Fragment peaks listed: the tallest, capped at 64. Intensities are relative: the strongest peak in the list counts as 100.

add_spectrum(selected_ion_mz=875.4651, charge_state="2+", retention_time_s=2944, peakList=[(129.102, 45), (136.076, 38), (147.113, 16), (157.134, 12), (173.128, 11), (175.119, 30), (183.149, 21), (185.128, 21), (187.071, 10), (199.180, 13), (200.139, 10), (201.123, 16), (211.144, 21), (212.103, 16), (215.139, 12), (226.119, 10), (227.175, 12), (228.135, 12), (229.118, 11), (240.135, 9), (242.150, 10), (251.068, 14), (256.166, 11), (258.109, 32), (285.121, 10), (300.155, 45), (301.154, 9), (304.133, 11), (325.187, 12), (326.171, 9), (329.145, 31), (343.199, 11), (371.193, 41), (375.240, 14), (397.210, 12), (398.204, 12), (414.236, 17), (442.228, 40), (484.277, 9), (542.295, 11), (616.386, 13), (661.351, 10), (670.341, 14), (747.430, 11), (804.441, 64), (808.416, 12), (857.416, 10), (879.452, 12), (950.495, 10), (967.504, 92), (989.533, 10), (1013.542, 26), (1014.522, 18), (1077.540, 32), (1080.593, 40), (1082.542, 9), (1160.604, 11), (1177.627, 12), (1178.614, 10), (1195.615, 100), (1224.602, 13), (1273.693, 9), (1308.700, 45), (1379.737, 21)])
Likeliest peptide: LADAAIDIYGMAAVLSR
Estimated probability: 0.99
Other possibilities: nothing close
Explained intensity: 58%
Cleavages seen: 9 of 16
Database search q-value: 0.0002
Source protein: Very long-chain specific acyl-CoA dehydrogenase, mitochondrial (pdam_00000914, A0A3M6T6K4)
Residues: 549-565
Residues whose order the peaks leave open: L1-A2, G10-S16
What each peak is:
y1: 175.119
y8: 804.441
y9: 967.504
y10: 1080.593
y11: 1195.615
y12: 1308.700
y13: 1379.737
b2: 185.128
b3: 300.155
b4: 371.193
b5: 442.228
b7: 670.341
a2: 157.134
a4: 343.199
a5: 414.236
int. LS-28: 173.128
int. AD: 187.071
int. LS: 201.123
int. ID: 229.118
int. AAV: 242.150
int. AAI: 256.166
int. ADA: 258.109
int. ADAA: 329.145
Y immonium: 136.076

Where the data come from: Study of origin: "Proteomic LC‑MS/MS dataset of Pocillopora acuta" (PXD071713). Organism of origin: Pocillopora acuta. The sample: material: whole larvae (pool of 10); time: planula larva. The peptides result from digestion with trypsin. Acquisition: HCD on Q Exactive HF.